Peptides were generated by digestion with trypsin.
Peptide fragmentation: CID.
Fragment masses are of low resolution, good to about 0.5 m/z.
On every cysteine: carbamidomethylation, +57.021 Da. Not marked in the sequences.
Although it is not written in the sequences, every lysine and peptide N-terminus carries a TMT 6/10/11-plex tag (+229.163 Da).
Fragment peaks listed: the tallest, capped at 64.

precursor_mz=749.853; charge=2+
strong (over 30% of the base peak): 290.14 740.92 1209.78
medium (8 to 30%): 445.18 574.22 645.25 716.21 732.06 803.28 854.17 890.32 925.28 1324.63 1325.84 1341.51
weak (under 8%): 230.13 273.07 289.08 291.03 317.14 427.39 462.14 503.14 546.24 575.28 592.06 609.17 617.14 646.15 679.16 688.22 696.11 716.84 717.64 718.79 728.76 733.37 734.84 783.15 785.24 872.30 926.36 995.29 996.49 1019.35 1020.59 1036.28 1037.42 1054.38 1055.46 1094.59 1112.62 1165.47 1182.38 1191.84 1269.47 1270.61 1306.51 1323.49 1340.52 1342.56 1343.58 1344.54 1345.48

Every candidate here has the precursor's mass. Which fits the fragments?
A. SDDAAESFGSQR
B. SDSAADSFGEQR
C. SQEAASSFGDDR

Final answer: C, SQEAASSFGDDR. The counts of b and y ions that match are 4 for A, 4 for B and 22 for C.

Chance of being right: 0.99
Peaks accounted for:
y2-NH3	273.07
a1	289.08
y2	290.14
b1	317.14
b2	445.18
y4	462.14
a3	546.24
b3	574.22
b3 iso1	575.28
y5	609.17
b4	645.25
b4 iso1	646.15
y6-NH3	679.16
a5	688.22
y6	696.11
b5	716.21
prec-H2O++	740.92
y7	783.15
b6-H2O	785.24
b6	803.28
y8	854.17
b7-H2O	872.30
b7	890.32
y9	925.28
y9 iso1	926.36
b8-H2O	1019.35
b8	1037.42
y10	1054.38
y10 iso1	1055.46
b9	1094.59
y11-NH3	1165.47
y11	1182.38
b11-H2O	1306.51
b11	1324.63